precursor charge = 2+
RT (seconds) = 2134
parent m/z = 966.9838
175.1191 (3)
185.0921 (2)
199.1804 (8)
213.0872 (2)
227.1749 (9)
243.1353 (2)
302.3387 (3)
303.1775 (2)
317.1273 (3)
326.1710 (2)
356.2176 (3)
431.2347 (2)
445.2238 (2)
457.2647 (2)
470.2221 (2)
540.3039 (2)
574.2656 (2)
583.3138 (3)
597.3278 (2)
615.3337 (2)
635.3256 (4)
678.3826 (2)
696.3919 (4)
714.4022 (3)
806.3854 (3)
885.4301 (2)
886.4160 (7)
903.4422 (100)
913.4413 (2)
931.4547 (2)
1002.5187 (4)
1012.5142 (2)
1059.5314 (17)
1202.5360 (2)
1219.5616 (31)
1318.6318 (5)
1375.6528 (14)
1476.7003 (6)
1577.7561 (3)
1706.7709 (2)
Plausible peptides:
1. LLETTGVC[Carbamidomethyl]GVPGNGFQQR, 99%
Mods: carbamidomethylation on C8
Calculated mass: 1931.9523 Da
Precursor error: +0.4 ppm
Matched intensity: 92%
Backbone bonds with an ion: 14 of 17
Protein match: Putative Alanine aminotransferase (QR46_2475, A0A132NU12)
Assignments:
175.1191 → y1
199.1804 → a2
227.1749 → b2
243.1353 → int(LE)
303.1775 → y2
317.1273 → int(GVC[Carbamidomethyl])
356.2176 → b3
431.2347 → y3
457.2647 → b4
540.3039 → b5-H2O
597.3278 → b6-H2O
615.3337 → b6
635.3256 → y5
696.3919 → b7-H2O
714.4022 → b7
806.3854 → y7
886.4160 → y8-NH3
903.4422 → y8
913.4413 → b9-H2O
931.4547 → b9
1002.5187 → y9
1012.5142 → b10-H2O
1059.5314 → y10
1202.5360 → y11-NH3
1219.5616 → y11
1318.6318 → y12
1375.6528 → y13
1476.7003 → y14
1577.7561 → y15

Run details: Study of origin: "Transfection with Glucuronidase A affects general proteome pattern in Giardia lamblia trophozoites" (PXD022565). The sample derives from Giardia duodenalis assemblage B. The study tests how stable transfection with a plasmid expressing a foreign gene (E. coli glucuronidase A, GusA, with a puromycin resistance marker) changes the whole proteome of Giardia lamblia WBC6 trophozoites. Untransfected and GusA-transfected trophozoites were compared by label-free shotgun proteomics with three biological replicates each and three repeat injections. Digestion enzyme: trypsin. Mass spectrometer: Q Exactive HF. Fragmentation method: HCD.